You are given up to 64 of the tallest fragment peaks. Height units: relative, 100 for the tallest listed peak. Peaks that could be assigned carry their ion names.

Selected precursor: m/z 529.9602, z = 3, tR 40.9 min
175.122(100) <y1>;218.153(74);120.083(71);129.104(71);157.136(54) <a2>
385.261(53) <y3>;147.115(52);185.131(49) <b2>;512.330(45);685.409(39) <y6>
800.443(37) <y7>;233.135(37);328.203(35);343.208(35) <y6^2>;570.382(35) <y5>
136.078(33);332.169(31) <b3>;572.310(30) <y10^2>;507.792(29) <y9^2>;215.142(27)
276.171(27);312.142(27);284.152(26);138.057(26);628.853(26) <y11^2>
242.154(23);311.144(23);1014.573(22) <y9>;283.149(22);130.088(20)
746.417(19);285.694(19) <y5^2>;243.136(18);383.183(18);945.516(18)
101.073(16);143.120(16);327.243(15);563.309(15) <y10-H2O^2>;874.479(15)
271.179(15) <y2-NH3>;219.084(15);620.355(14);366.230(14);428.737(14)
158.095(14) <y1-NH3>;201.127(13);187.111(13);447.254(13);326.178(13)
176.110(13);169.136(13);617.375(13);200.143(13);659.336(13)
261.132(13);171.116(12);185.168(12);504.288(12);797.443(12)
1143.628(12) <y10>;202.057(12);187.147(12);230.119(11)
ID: LAM[+15.9949]IETLDN[+0.9840]GKPIR, 99%
Formula: C68H118N18O23S
Mass error: +15.7 ppm
Share of listed intensity explained: 37%
Precursor neutral mass: 1586.859 Da
Residues the ladder does not order: L1-A2, T6-L7, G10-K11, P12-I13

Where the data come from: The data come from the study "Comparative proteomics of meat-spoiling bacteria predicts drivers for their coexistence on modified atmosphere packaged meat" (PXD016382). Conditions of this sample: material: bacterial cells; medium: meat simulation medium; time: exponential growth phase. The proteins underwent trypsin digestion. Instrument used: Q Exactive HF-X. Fragmentation used: HCD.